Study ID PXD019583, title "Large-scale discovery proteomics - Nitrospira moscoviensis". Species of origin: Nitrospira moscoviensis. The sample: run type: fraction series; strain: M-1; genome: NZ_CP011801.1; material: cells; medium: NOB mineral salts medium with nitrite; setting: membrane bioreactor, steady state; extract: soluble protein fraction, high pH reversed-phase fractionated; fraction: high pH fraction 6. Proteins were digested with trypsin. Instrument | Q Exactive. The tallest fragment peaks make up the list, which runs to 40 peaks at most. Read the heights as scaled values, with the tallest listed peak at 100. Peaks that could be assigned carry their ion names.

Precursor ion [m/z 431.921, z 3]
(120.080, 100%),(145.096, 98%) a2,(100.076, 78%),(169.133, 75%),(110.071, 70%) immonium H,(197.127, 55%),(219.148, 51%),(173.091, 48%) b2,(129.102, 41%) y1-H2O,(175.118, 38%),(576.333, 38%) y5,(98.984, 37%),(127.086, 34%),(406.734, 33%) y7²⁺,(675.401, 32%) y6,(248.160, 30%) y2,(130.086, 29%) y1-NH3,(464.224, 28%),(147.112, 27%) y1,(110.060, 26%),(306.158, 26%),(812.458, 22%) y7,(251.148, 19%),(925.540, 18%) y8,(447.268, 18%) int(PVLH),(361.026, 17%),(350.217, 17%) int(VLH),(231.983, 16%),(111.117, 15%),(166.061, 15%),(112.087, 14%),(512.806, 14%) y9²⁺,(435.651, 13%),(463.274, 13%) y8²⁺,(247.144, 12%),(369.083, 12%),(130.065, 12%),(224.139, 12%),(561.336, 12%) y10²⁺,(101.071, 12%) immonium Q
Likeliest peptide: ATPVLHVSQLTK
Est. probability: 0.99
Next best: none in contention
Calculated mass: 1292.7452 Da
Explained intensity: 45%
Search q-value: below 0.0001
Protein: ABC-type transport system, ATP-binding component (NITMOv2_3673, A0A0K2GGH9)
Taxon: Nitrospira moscoviensis
Residues whose order the peaks leave open: A1-T2, S8-L10